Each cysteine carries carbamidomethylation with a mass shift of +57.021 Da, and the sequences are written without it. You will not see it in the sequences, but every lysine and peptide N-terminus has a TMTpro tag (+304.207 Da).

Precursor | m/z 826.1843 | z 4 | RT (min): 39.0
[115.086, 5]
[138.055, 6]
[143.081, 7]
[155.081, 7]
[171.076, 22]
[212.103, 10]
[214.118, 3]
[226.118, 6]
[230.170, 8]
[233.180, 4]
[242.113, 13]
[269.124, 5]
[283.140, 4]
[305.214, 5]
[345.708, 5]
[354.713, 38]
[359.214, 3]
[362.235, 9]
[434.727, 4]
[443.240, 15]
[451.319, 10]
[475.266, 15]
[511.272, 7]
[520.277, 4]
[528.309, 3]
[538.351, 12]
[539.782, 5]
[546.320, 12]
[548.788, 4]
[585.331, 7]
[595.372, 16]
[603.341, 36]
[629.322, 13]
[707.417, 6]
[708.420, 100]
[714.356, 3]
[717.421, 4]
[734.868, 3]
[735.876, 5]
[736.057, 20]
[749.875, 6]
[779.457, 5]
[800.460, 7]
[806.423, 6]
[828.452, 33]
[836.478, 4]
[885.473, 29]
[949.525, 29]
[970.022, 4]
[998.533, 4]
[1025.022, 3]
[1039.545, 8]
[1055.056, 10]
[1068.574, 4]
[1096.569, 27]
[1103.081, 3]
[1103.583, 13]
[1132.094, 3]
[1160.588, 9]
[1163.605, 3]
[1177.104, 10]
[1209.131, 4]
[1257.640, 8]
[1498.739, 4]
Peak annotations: 143.081 [internal-P[Oxidation]G-CO], 155.081 [internal-GP], 171.076 [internal-P[Oxidation]G], 212.103 [internal-GPG], 226.118 [internal-PQ], 242.113 [internal-PSG], 269.124 [internal-GPGG], 283.140 [internal-GPQ], 305.214 [whole tag], 345.708 [y4-H2O^2], 354.713 [y4^2], 362.235 [b1], 451.319 [y1], 475.266 [y7^2], 528.309 [b3-H2O], 538.351 [y2], 539.782 [y8^2], 546.320 [b3], 585.331 [b4-H2O], 595.372 [y3], 603.341 [b4], 708.420 [y4], 717.421 [internal-P[Oxidation]KGN], 735.876 [y26^4], 736.057 [y17^3], 779.457 [y5], 800.460 [a6], 806.423 [y20^3], 828.452 [b6], 836.478 [y6], 885.473 [b7], 949.525 [y7], 970.022 [y14^2], 998.533 [y15^2], 1039.545 [b9], 1055.056 [y16^2], 1068.574 [a10], 1096.569 [b10], 1103.583 [y17^2], 1132.094 [y18^2], 1177.104 [b20^2], 1209.131 [y20^2]
Proposed peptide: GPSGPQGPGGPP[Oxidation]GP[Oxidation]KGNSGEP[Oxidation]GAP[Oxidation]GSK - 75%; or something unlisted - 25%

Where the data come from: Sample from Homo sapiens. Protein cleavage by trypsin. Instrument = Orbitrap Exploris 480; fragmentation = HCD.